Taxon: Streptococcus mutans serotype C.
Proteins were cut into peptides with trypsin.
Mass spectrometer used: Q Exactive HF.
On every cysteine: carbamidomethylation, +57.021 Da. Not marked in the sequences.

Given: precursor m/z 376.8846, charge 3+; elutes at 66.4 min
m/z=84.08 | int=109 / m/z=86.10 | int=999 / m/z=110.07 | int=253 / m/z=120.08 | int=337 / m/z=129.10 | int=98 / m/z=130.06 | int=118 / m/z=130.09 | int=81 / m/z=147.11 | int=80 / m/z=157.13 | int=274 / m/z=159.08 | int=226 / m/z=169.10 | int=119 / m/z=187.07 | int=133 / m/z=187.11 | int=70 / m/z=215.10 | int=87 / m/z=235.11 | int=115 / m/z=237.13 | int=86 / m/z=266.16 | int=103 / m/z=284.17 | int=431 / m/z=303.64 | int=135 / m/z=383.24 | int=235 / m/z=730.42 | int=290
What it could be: {"VDALSFIVHK": 0.99}
PTMs: none
Chemical formula: C53H85N13O14
Calculated mass: 1127.6339 Da
Error: -1.7 ppm
Bonds covered: 5 of 9
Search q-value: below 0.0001
Protein's organism: Streptococcus mutans
Stretches of unproven order: V1-D2, A3-L4, S5-I7
Interpreted peaks:
86.10 → imm. L/I
284.17 → y2
120.08 → imm. F
730.42 → y6
110.07 → imm. H
383.24 → y3
159.08 → int DA-CO
187.07 → int DA
235.11 → int SF
84.08 → imm. K-NH3
266.16 → y2-H2O
129.10 → y1-H2O
215.10 → b2
237.13 → int VH
130.09 → y1-NH3
147.11 → y1
187.11 → a2